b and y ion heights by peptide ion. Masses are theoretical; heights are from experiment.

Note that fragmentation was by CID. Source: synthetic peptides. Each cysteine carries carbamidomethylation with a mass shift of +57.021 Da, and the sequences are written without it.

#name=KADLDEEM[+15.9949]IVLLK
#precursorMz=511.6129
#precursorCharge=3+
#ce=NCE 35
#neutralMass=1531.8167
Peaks
147.113(7) [y1] 158.087(2) [b3^2+] 187.144(5) [y3^2+] 200.139(3) [b2] 260.197(22) [y2] 272.142(9) [b5^2+] 293.220(14) [y5^2+] 315.166(5) [b3]
336.664(7) [b6^2+] 366.738(69) [y6^2+] 373.281(67) [y3] 401.185(29) [b7^2+] 428.250(24) [b4] 431.259(29) [y7^2+] 472.349(75) [y4] 474.703(91) [b8^2+]
495.781(16) [y8^2+] 531.245(29) [b9^2+] 543.277(63) [b5] 553.294(8) [y9^2+] 580.779(62) [b10^2+] 585.433(80) [y5] 609.836(5) [y10^2+] 637.321(97) [b11^2+]
667.350(10) [y11^2+] 672.320(45) [b6] 693.863(100) [b12^2+] 702.868(8) [y12^2+] 732.469(54) [y6] 801.362(22) [b7] 861.511(5) [y7] 948.398(20) [b8]
1061.482(6) [b9] 1160.550(2) [b10] 1273.634(3) [b11]
END

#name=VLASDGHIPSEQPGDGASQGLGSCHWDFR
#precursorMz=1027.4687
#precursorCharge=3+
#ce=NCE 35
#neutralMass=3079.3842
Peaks
322.187(10) [y2] 397.214(2) [b8^2+] 437.214(2) [y3] 532.722(2) [y8^2+] 553.777(1) [b11^2+] 589.264(2) [y9^2+] 617.775(3) [y10^2+] 623.294(4) [y4]
666.333(1) [b13^2+] 680.336(16) [b7] 694.844(3) [b14^2+] 725.320(5) [y12^2+] 752.357(3) [b15^2+] 760.353(5) [y5] 789.349(25) [y14^2+] 793.420(39) [b8]
816.387(2) [b17^2+] 846.863(3) [y15^2+] 875.374(2) [y16^2+] 890.473(3) [b9] 920.383(4) [y6] 923.900(34) [y17^2+] 952.443(4) [b20^2+] 977.505(2) [b10]
987.929(4) [y18^2+] 1007.415(4) [y7] 1008.985(23) [b21^2+] 1052.451(2) [y19^2+] 1064.437(16) [y8] 1095.967(1) [y20^2+] 1106.548(6) [b11] 1144.493(100) [y21^2+]
1177.521(3) [y9] 1201.035(6) [y22^2+] 1229.556(3) [b25^2+] 1234.606(22) [b12] 1269.564(6) [y23^2+] 1298.075(8) [y24^2+] 1322.596(3) [b26^2+] 1355.589(4) [y25^2+]
1362.601(2) [y11] 1380.109(38) [b27^2+] 1388.680(1) [b14] 1399.105(1) [y26^2+] 1434.623(5) [y27^2+] 1449.633(4) [y12] 1453.644(4) [b28^2+] 1503.707(12) [b15]
1560.729(2) [b16] 1577.691(7) [y14] 1631.766(2) [b17] 1846.793(2) [y17]
END

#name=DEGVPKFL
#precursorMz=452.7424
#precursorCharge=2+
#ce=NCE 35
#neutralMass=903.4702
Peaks
245.077(17) [b2] 279.170(1) [y2] 302.098(8) [b3] 387.195(2) [b7^2+] 395.229(1) [y7^2+] 401.167(63) [b4] 407.265(1) [y3] 504.318(100) [y4]
603.386(2) [y5] 660.408(32) [y6] 773.383(5) [b7]
END

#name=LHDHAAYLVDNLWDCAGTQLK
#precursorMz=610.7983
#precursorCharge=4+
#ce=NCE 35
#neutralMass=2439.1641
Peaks
260.197(2) [y2] 323.159(1) [b6^2+] 388.255(3) [y3] 389.200(5) [y7^2+] 404.690(2) [b7^2+] 417.204(1) [b11^3+] 446.713(7) [y8^2+] 454.898(5) [b12^3+]
461.233(5) [b8^2+] 489.303(5) [y4] 503.236(2) [b4] 510.767(7) [b9^2+] 516.925(12) [b13^3+] 539.753(15) [y9^2+] 546.325(23) [y5] 555.267(6) [b14^3+]
568.280(5) [b10^2+] 574.273(2) [b5] 596.295(6) [y10^2+] 617.362(8) [y6] 625.302(29) [b11^2+] 632.290(6) [b16^3+] 645.310(2) [b6] 651.297(7) [b17^3+]
653.316(2) [y11^2+] 681.844(100) [b12^2+] 684.979(3) [b18^3+] 710.830(2) [y12^2+] 727.665(8) [b19^3+] 730.681(2) [y19^3+] 760.364(7) [y13^2+] 765.360(29) [b20^3+]
774.883(24) [b13^2+] 776.367(1) [y20^3+] 777.392(11) [y7] 808.374(3) [b7] 816.906(2) [y14^2+] 832.397(11) [b14^2+] 892.419(25) [y8] 898.438(3) [y15^2+]
912.412(6) [b15^2+] 921.458(2) [b8] 976.441(2) [b17^2+] 1078.499(6) [y9] 1090.995(6) [b19^2+]
END

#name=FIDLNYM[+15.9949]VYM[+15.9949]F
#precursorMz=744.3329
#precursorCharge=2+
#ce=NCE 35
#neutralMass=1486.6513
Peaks
261.160(8) [b2] 313.122(78) [y2] 376.187(5) [b3] 476.185(35) [y3] 489.271(15) [b4] 575.253(28) [y4] 603.314(25) [b5] 722.289(100) [y5]
766.377(40) [b6] 885.352(35) [y6] 913.412(23) [b7] 999.395(8) [y7] 1012.481(28) [b8] 1112.479(8) [y8] 1175.544(53) [b9] 1227.506(3) [y9]
1322.580(15) [b10]
END

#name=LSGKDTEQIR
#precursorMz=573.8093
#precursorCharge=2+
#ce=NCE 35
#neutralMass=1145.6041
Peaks
175.119(4) [y1] 201.123(3) [b2] 288.203(5) [y2] 301.661(2) [b6^2+] 386.240(6) [b4] 416.262(18) [y3] 445.241(14) [y7^2+] 473.751(85) [y8^2+]
501.267(16) [b5] 517.267(99) [y9^2+] 545.304(13) [y4] 602.314(3) [b6] 646.352(47) [y5] 731.357(9) [b7] 761.379(100) [y6] 859.416(4) [b8]
889.474(5) [y7] 946.495(20) [y8] 972.500(7) [b9] 1033.527(4) [y9]
END

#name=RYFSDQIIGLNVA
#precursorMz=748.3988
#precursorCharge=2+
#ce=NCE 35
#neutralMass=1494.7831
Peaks
303.166(1) [y3] 473.272(3) [y5] 540.777(1) [b9^2+] 586.356(5) [y6] 597.319(6) [b10^2+] 654.341(14) [b11^2+] 669.299(2) [b5] 699.440(2) [y7]
703.875(100) [b12^2+] 797.358(1) [b6] 910.442(8) [b7] 1023.526(19) [b8] 1080.547(3) [b9] 1193.631(10) [b10] 1307.674(2) [b11]
END

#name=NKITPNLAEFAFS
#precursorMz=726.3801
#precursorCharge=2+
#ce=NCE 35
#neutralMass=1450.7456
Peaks
243.145(3) [b2] 253.118(10) [y2] 324.155(2) [y3] 356.229(6) [b3] 391.232(1) [b7^2+] 426.751(2) [b8^2+] 457.277(42) [b4] 471.224(8) [y4]
491.272(2) [b9^2+] 554.330(2) [b5] 564.806(10) [b10^2+] 600.266(30) [y5] 668.373(5) [b6] 669.359(9) [y12^2+] 671.304(10) [y6] 673.859(100) [b12^2+]
781.457(21) [b7] 784.388(2) [y7] 852.494(17) [b8] 898.430(1) [y8] 981.536(24) [b9] 995.483(60) [y9] 1096.531(11) [y10] 1128.605(12) [b10]
1199.642(34) [b11] 1209.615(5) [y11]
END

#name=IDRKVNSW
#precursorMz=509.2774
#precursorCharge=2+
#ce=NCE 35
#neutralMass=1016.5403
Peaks
205.097(20) [y1] 229.118(2) [b2] 292.129(24) [y2] 363.716(2) [b6^2+] 385.219(6) [b3] 395.222(100) [y6^2+] 406.172(3) [y3] 407.233(24) [b7^2+]
452.735(9) [y7^2+] 513.314(1) [b4] 612.383(16) [b5] 633.336(3) [y5] 726.426(21) [b6] 789.437(2) [y6] 813.458(9) [b7] 904.464(2) [y7]
END

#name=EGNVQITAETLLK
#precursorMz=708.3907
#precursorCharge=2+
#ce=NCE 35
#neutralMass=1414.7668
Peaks
260.197(8) [y2] 301.114(15) [b3] 337.708(5) [y6^2+] 373.281(10) [y3] 388.232(3) [y7^2+] 400.183(11) [b4] 444.774(2) [y8^2+] 474.329(25) [y4]
508.803(8) [y9^2+] 528.241(13) [b5] 558.337(34) [y10^2+] 603.371(45) [y5] 615.359(10) [y11^2+] 641.325(18) [b6] 643.869(8) [y12^2+] 674.408(45) [y6]
742.373(5) [b7] 775.456(100) [y7] 813.410(14) [b8] 888.540(80) [y8] 942.453(13) [b9] 1016.599(77) [y9] 1043.500(2) [b10] 1115.667(20) [y10]
1156.584(5) [b11] 1229.710(2) [y11] 1269.668(11) [b12]
END